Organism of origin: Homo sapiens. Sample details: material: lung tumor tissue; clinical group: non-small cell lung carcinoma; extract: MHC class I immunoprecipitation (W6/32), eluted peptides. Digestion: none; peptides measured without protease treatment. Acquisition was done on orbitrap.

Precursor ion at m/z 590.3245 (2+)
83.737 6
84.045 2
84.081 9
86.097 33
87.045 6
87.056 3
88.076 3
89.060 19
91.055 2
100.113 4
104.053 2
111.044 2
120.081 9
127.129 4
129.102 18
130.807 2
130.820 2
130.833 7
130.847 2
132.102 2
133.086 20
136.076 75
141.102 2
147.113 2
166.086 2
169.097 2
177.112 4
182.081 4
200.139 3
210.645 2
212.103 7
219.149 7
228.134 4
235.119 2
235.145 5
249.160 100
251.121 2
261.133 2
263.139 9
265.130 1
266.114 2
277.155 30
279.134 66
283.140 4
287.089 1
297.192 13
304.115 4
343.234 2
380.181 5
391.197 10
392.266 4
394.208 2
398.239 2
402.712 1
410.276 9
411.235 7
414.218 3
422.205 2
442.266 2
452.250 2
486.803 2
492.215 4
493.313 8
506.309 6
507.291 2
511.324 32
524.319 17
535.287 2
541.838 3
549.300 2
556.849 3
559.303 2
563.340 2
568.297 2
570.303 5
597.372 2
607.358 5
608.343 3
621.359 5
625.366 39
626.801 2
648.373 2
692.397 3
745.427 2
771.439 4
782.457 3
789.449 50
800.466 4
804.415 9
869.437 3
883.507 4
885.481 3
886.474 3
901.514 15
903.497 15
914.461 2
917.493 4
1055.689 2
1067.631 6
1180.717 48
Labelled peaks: 249.160 [a2+] | 136.076 [Imm-Y] | 279.134 [y2+] | 789.449 [y7+] | 86.097 [Imm-L/I] | 511.324 [internal PAKLT] | 277.155 [b2+] | 901.514 [b8+] | 903.497 [y8+] | 297.192 [internal PAK] | 391.197 [b3+] | 84.081 [Imm-K-NH3] | 410.276 [internal PAKL] | 212.103 [internal NP] | 411.235 [internal NPAK] | 380.181 [y3+] | 621.359 [y5+] | 283.140 [internal NPA] | 228.134 [internal IN] | 182.081 [y1+] | 883.507 [b8-H2O+] | 800.466 [b7+] | 771.439 [y7-H2O+] | 692.397 [y6+] | 87.056 [Imm-N] | 886.474 [y8-NH3+] | 885.481 [y8-H2O+] | 782.457 [b7-H2O+] | 200.139 [internal AK] | 343.234 [internal KLT] | 141.102 [internal PA-CO] | 452.250 [y8++] | 169.097 [internal PA]
Best candidate: YINPAKLTPY - 0.99
Mods: none | Theoretical neutral mass: 1178.6336 Da | Error: +0.8 ppm | Cleavages seen: 7 of 9 | Taxon: Homo sapiens | Observed mass: 1178.634 Da | Order not fixed by the main ion series: Y1-I2, K6-L7